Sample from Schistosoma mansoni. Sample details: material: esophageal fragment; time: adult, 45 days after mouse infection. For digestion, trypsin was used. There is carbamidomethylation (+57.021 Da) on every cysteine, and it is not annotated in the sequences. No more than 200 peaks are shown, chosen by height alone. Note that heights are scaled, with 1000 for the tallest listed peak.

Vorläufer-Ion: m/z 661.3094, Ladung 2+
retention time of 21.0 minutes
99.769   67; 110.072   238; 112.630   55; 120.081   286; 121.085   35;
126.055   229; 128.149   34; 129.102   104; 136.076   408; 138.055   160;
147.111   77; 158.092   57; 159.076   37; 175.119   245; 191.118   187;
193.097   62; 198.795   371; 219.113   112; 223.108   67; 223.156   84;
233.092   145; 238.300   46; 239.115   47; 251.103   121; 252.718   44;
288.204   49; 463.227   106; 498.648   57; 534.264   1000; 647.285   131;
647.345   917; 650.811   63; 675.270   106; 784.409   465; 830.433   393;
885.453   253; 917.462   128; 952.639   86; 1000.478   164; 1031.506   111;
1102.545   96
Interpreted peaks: 110.072 is H immonium, 136.076 is Y immonium, 158.092 is y1-NH3+, 159.076 is internal-SA, 175.119 is y1+, 223.108 is a2+, 233.092 is b2-H2O+, 239.115 is internal-TH, 251.103 is b2+, 463.227 is y4+, 534.264 is y5+, 647.345 is y6+, 675.270 is b6+, 784.409 is y7+, 885.453 is y8+, 1000.478 is y9+
Likeliest peptide: YSADTHIANSSR
Probability correct: 0.99
Modified residues: none
Precursor error: -1.2 ppm
Backbone bonds with an ion: 8 of 11
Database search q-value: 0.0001
Protein match: Putative flotillin-2 (A0A3Q0KEA0)
Protein positions: 206-217
Neutral mass: 1320.604 Da
Order taken from the database: Y1-S2, N9-S11